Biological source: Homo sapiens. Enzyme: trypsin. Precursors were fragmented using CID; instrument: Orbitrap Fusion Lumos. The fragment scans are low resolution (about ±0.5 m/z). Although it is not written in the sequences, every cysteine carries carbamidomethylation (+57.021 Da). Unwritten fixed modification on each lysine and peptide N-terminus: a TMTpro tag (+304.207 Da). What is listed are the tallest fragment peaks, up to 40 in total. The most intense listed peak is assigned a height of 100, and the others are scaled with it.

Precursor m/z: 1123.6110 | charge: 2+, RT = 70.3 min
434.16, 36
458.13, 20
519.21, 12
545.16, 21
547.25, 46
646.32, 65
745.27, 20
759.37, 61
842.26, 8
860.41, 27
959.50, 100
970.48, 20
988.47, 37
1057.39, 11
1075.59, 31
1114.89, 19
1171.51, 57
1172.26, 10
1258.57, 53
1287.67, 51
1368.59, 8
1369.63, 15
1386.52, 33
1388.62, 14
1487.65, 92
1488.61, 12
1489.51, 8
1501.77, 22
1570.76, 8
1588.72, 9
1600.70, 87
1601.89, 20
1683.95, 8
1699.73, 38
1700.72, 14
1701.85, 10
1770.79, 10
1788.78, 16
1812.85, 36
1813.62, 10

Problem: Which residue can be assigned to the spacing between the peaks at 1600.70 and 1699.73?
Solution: A gap of 99.03 fits valine (V), residue mass 99.07.

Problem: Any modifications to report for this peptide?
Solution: The answer is no.

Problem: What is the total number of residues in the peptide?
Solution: 18 residues.

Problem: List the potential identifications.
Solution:
1. EIVMTQSPPTLSLSPGER | strong

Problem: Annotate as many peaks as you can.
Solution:
y9 959.50
y15 1600.70
b3 646.32
b4-H2O 759.37
b9 1287.67
b2 547.25
y16 1699.73
b6-H2O 988.47
b1 434.16
y17 1812.85
b7-H2O 1075.59
b5-H2O 860.41
b11 1501.77
y5 545.16
y4 458.13
y15 isotope 1601.89
y7 745.27
b14 1788.78
b10 1388.62
y16 isotope 1700.72
a2 519.21
b13 1701.85
b14-H2O 1770.79
b12 1588.72
b12-H2O 1570.76
b13-H2O 1683.95
y13 1368.59

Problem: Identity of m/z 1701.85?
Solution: You are looking at b13 at m/z 1701.85, which corresponds to the first 13 residues (EIVMTQSPPTLSL), charge 1+.

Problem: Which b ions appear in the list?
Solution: b1, b2, b3, b9, b10, b11, b12, b13 and b14.

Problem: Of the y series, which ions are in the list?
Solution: y4, y5, y7, y9, y13, y15, y16 and y17.

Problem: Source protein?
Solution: Probable non-functional immunoglobulin kappa variable 3-7 (IGKV3-7, A0A075B6H7), residues 21 to 38.